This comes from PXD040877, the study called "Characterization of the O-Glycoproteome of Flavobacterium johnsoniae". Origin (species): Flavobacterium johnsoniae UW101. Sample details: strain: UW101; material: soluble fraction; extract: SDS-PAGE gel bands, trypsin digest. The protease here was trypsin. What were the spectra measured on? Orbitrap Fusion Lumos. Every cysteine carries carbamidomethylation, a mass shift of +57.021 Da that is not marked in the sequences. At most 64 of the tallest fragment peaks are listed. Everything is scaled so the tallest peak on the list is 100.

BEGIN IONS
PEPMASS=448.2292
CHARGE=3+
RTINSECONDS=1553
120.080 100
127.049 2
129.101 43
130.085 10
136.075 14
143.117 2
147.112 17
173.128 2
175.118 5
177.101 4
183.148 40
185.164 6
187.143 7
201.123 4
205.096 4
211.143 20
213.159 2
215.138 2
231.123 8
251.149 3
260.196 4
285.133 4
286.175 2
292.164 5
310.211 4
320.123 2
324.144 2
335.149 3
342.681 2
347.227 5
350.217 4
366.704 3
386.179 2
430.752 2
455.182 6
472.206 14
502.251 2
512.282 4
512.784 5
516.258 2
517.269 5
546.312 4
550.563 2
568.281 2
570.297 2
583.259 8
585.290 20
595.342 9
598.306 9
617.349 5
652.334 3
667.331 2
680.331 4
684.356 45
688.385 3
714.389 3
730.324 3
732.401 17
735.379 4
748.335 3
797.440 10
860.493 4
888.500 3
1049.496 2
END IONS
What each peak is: immonium F at 120.080, y1-H2O at 129.101, y1-NH3 at 130.085, immonium Y at 136.075, y1 at 147.112, a2 at 177.101, b2 at 205.096, y2 at 260.196, b3 at 320.123, y3 at 347.227, y6++ at 366.704, int(HFT) at 386.179, y7++ at 430.752, y8++ at 512.282, y8++ isotope at 512.784, y5 at 595.342, y10++ at 598.306, y6-H2O at 714.389, b6-H2O at 730.324, y6 at 732.401, b6 at 748.335, y7 at 860.493
Suggested sequence: FGDYKHFTSLK, probability 0.99
Modifications: none | Molecular formula: C64H91N15O17 | Calculated monoisotopic mass: 1341.6717 Da | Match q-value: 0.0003 | Protein match: Predicted 3'-5' exonuclease PolB-like domain-containing protein (Fjoh_0877, A5FLK2) | Precursor neutral mass: 1341.666 Da | Stretches of unproven order: F7-T8
Probable co-eluting peptide: VKDISLAAWGRK [z=3] - y4 at 546.312, y5 at 617.349, y6 at 688.385, y8 at 888.500